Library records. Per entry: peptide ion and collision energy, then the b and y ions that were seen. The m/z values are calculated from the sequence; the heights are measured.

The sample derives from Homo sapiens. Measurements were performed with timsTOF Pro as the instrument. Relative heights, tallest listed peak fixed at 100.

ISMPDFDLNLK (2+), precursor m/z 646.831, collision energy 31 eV
#1 201.123: 70 = b2
#2 260.197: 96 = y2
#3 332.164: 33 = b3
#4 374.240: 37 = y3
#5 487.324: 31 = y4
#6 602.351: 39 = y5
#7 749.419: 12 = y6
#8 864.446: 50 = y7
#9 961.499: 100 = y8
#10 1033.466: 23 = b9
#11 1092.539: 46 = y9
#12 1179.571: 36 = y10

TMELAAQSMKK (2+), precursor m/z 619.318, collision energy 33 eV
#1 275.208: 40 = y2
#2 362.138: 35 = b3
#3 475.222: 40 = b4
#4 493.280: 53 = y4
#5 546.259: 57 = b5
#6 621.339: 22 = y5
#7 692.376: 100 = y6
#8 763.413: 57 = y7
#9 1005.540: 29 = y9

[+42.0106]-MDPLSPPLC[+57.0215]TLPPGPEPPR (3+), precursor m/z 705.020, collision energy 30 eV
#1 386.138: 88 = b3
#2 499.222: 100 = b4
#3 749.394: 45 = y7
#4 764.403: 83 = y14++
#5 807.919: 87 = y15++
#6 864.461: 30 = y16++

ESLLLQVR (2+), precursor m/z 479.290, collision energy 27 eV
#1 274.187: 39 = y2
#2 330.166: 29 = b3
#3 402.246: 51 = y3
#4 515.330: 100 = y4
#5 628.414: 50 = y5
#6 741.498: 39 = y6
#7 828.530: 17 = y7

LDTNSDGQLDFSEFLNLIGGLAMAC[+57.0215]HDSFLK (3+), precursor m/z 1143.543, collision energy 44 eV
#1 229.118: 70 = b2
#2 444.209: 100 = b4
#3 531.241: 13 = b5
#4 646.268: 19 = b6
#5 703.289: 81 = b7
#6 760.373: 96 = y14++
#7 831.348: 90 = b8
#8 930.479: 14 = y17++
#9 944.432: 71 = b9
#10 1004.013: 30 = y18++
#11 1059.459: 59 = b10
#12 1068.534: 70 = y19++
#13 1108.491: 83 = y9
#14 1112.050: 60 = y20++
#15 1179.529: 56 = y10
#16 1243.098: 37 = y22++
#17 1293.559: 30 = b12
#18 1299.640: 30 = y23++
#19 1392.180: 41 = y25++
#20 1410.652: 13 = b26++
#21 1493.210: 31 = y27++
#22 1511.682: 30 = b28++

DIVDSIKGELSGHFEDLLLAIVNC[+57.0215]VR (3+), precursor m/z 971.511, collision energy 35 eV
#1 443.214: 46 = b4
#2 530.246: 21 = b5
#3 548.261: 64 = y4
#4 647.329: 25 = y5
#5 760.413: 35 = y6
#6 814.402: 79 = b15++
#7 831.451: 14 = y7
#8 871.915: 27 = b16++
#9 928.457: 76 = b17++
#10 944.535: 46 = y8
#11 984.999: 47 = b18++
#12 1041.541: 63 = b19++
#13 1043.043: 68 = y18++
#14 1057.619: 26 = y9
#15 1071.554: 12 = y19++
#16 1077.060: 50 = b20++
#17 1133.602: 27 = b21++
#18 1135.602: 65 = y20++
#19 1183.136: 65 = b22++
#20 1240.158: 10 = b23++
#21 1285.730: 49 = y11
#22 1320.173: 100 = b24++
#23 1369.707: 25 = b25++
#24 1414.772: 13 = y12

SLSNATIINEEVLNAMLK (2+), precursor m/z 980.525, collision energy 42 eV
#1 260.197: 30 = y2
#2 391.237: 58 = y3
#3 402.198: 32 = b4
#4 462.274: 84 = y4
#5 473.235: 55 = b5
#6 574.283: 72 = b6
#7 576.317: 35 = y5
#8 687.367: 71 = b7
#9 689.401: 51 = y6
#10 788.470: 14 = y7
#11 800.451: 13 = b8
#12 914.494: 32 = b9
#13 917.512: 59 = y8
#14 1043.537: 87 = b10
#15 1046.555: 100 = y9
#16 1160.598: 54 = y10
#17 1172.579: 57 = b11
#18 1273.682: 75 = y11
#19 1386.766: 29 = y12
#20 1487.814: 13 = y13
#21 1569.812: 32 = b15
#22 1672.894: 13 = y15

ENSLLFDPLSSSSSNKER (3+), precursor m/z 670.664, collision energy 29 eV
#1 244.093: 34 = b2
#2 331.125: 26 = b3
#3 444.209: 57 = b4
#4 491.233: 17 = y9++
#5 547.775: 32 = y10++
#6 557.293: 23 = b5
#7 596.302: 75 = y11++
#8 633.331: 32 = y5
#9 653.815: 100 = y12++
#10 720.363: 14 = y6
#11 727.350: 62 = y13++
#12 783.892: 94 = y14++
#13 807.396: 26 = y7
#14 840.434: 21 = y15++
#15 883.950: 7 = y16++
#16 894.428: 23 = y8
#17 981.460: 13 = y9
#18 1191.596: 34 = y11

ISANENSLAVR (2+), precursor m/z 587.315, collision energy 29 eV
#1 274.187: 36 = y2
#2 345.224: 54 = y3
#3 386.203: 56 = b4
#4 458.309: 19 = y4
#5 515.246: 80 = b5
#6 545.341: 92 = y5
#7 659.383: 88 = y6
#8 716.321: 30 = b7
#9 788.426: 83 = y7
#10 902.469: 100 = y8
#11 973.506: 64 = y9
#12 999.511: 47 = b10
#13 1060.538: 42 = y10

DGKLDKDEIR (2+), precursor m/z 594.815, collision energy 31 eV
#1 288.203: 55 = y2
#2 414.235: 54 = b4
#3 417.246: 11 = y3
#4 529.262: 46 = b5
#5 532.273: 43 = y4
#6 657.357: 24 = b6
#7 660.367: 100 = y5
#8 772.384: 50 = b7
#9 775.394: 52 = y6
#10 888.479: 22 = y7

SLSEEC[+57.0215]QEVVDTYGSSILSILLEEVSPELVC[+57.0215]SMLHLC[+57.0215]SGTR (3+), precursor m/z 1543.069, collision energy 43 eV
#1 417.198: 100 = b4
#2 923.934: 93 = y16++
#3 943.478: 14 = y8
#4 963.372: 66 = b8
#5 1062.441: 34 = b9
#6 1161.509: 31 = b10
#7 1161.550: 41 = y10
#8 1215.595: 86 = y21++
#9 1276.536: 61 = b11
#10 1372.195: 31 = y24++
#11 1540.647: 20 = b13
#12 1676.335: 81 = y30++
#13 1684.701: 57 = b15